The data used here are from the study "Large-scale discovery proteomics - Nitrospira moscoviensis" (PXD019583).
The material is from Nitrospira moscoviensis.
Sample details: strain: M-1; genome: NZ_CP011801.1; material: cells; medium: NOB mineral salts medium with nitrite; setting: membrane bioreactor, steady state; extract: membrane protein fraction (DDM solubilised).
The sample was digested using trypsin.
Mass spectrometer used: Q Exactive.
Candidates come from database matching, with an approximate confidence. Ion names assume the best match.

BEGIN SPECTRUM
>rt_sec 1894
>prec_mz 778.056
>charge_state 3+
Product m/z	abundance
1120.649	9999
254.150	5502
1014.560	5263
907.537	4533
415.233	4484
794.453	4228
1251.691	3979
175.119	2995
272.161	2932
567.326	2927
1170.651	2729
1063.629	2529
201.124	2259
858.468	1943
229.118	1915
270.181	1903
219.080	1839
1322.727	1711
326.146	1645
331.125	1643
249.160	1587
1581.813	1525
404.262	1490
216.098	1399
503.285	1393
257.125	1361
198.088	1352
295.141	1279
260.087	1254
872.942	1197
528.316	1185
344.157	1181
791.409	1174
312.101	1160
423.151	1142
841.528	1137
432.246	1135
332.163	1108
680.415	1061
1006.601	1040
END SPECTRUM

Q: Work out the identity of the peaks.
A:
175.119,y1 +R
404.262,y3 +TK
567.326,y4 +Y
680.415,y5 +I
794.453,y6 +N
907.537,y7 +I
1006.601,y8 +V
1063.629,y9 +G
1120.649,y10 +G
1251.691,y11 +M
1322.727,y12 +A
1581.813,y15 +GSD
791.409,y15^2
872.942,y16^2 +Y
257.125,b3 +GAQ
344.157,b4 +S
326.146,b4-H2O
198.088,internal QS-H2O
216.098,internal QS
219.080,internal SM
260.087,internal GSD
270.181,internal GVI
331.125,internal GSDA
332.163,internal SML
423.151,internal YGSD

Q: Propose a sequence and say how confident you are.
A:
1. GAQSMLYGSDAMGGVINIYTKR (high)

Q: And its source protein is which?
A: Putative Vitamin B12 transporter BtuB (NITMOv2_1830, A0A0K2GBC1), residues 147 to 168.

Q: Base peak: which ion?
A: m/z 1120.649 = y10; the last 10 residues (GGVINIYTKR), charge 1+.